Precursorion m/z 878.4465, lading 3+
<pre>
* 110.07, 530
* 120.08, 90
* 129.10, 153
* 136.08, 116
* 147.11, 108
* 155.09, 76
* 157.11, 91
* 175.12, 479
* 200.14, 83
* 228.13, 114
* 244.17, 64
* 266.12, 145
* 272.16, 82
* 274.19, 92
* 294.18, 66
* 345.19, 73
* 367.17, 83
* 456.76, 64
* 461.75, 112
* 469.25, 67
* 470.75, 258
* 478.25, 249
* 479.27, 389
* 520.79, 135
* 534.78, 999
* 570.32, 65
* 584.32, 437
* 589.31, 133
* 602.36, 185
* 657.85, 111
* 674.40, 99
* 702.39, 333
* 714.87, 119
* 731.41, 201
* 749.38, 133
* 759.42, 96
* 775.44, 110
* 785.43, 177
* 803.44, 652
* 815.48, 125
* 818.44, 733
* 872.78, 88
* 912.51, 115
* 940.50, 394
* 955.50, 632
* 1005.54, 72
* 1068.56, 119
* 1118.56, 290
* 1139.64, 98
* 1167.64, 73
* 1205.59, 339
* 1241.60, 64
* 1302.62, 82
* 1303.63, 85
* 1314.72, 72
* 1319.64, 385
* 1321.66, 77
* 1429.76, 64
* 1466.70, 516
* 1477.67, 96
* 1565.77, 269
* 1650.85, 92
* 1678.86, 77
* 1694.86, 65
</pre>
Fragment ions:
H immonium 110.07
F immonium 120.08
Y immonium 136.08
y1-H2O 157.11
y1 175.12
int. QV-CO 200.14
int. QV 228.13
int. HQ 266.12
y2 274.19
b3 345.19
int. THQ 367.17
b8-H2O^2 461.75
y8-H2O^2 469.25
b8^2 470.75
y8^2 478.25
b9^2 534.78
b10^2 584.32
b5 589.31
y5 602.36
b11^2 657.85
a6 674.40
b6 702.39
b12^2 714.87
y6 731.41
b13-H2O^2 749.38
b7-H2O 785.43
b7 803.44
y7 818.44
a8 912.51
b8 940.50
y8 955.50
b9 1068.56
y9 1118.56
y10 1205.59
y11 1319.64
y12 1466.70
y13 1565.77
Candidate: RTSPFLTHQVFNSYHSETNIVR, probability 0.99
PTMs: none; Elemental formula: C117H177N35O35; Precursor mass error: +1.2 ppm; Source protein: Glycine dehydrogenase (decarboxylating), mitochondrial (GLDC, P23378); Protein's organism: Homo sapiens; Observed mass: 2632.318 Da

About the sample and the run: This sample is of Homo sapiens origin. Experimental condition: clinical group: histologically normal; time: adult; material: liver; extract: SDS-PAGE gel protein fractionation; method: gel fractionation, LTQ Orbitrap Elite; fraction: 05. The digesting enzyme was trypsin. Fragmentation: HCD.